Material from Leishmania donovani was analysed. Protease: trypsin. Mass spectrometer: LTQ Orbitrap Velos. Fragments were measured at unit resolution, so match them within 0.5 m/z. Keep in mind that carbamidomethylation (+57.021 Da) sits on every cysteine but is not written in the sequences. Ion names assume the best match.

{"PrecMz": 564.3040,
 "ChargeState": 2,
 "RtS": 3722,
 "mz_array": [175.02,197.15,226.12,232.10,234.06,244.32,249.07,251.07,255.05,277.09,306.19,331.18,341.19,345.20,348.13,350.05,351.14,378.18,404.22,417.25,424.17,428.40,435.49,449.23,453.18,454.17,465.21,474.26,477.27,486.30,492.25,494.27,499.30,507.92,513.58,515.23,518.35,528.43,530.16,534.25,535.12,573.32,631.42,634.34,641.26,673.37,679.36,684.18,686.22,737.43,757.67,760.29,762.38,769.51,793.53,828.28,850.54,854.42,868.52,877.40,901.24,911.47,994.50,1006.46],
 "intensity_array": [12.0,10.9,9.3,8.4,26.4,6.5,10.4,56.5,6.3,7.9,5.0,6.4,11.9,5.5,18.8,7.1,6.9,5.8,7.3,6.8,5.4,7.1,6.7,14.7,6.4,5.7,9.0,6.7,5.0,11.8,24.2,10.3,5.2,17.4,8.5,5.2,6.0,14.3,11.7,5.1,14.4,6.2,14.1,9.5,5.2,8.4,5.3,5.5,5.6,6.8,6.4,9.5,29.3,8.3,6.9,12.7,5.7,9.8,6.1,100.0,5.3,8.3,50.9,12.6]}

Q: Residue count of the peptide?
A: Number of residues: 10.

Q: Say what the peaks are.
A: 175.02 [y1], 234.06 [b2-NH3], 251.07 [b2], 348.13 [b3-H2O], 494.27 [b5], 507.92 [y9++], 634.34 [y5], 641.26 [b6], 737.43 [b7-H2O], 762.38 [y7], 854.42 [b8], 877.40 [y8]

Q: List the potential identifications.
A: IHDGAFNVVR (0.99)